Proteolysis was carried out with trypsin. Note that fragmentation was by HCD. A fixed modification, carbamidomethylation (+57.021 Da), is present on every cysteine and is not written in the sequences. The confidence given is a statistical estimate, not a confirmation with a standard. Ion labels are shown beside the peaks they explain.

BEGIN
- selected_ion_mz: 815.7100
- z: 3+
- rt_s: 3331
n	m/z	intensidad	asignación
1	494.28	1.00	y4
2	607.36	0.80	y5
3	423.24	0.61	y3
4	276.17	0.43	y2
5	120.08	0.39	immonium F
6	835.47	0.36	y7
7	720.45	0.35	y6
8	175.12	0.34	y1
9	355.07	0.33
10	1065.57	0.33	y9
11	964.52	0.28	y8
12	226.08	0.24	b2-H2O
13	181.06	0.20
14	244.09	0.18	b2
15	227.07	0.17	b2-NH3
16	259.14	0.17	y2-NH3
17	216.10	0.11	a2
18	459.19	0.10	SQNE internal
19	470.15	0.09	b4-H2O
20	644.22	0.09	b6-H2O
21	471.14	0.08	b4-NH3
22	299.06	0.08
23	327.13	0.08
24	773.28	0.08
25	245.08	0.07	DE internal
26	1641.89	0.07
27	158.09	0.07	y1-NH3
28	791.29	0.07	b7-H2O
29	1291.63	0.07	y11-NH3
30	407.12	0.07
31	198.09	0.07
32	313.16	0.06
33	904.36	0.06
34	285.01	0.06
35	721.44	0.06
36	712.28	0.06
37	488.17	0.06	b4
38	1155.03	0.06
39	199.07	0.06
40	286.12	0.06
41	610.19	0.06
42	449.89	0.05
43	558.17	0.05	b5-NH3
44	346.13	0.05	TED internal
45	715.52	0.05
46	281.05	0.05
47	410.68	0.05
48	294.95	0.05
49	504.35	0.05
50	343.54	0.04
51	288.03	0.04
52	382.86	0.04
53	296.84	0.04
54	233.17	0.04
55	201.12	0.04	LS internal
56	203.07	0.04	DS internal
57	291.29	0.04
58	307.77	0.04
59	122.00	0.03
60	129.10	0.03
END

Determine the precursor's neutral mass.
First m/z − 1.00728, then × 3: 2444.108 Da.

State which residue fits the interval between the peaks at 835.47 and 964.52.
The peaks are 129.05 apart, matching glutamate (E) with residue mass 129.04.

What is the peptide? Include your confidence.
QDEDSSFLSQNETEDILAFTR
ID confidence: 99%

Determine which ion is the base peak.
m/z 494.28 is y4: the last 4 residues (AFTR), charge 1+.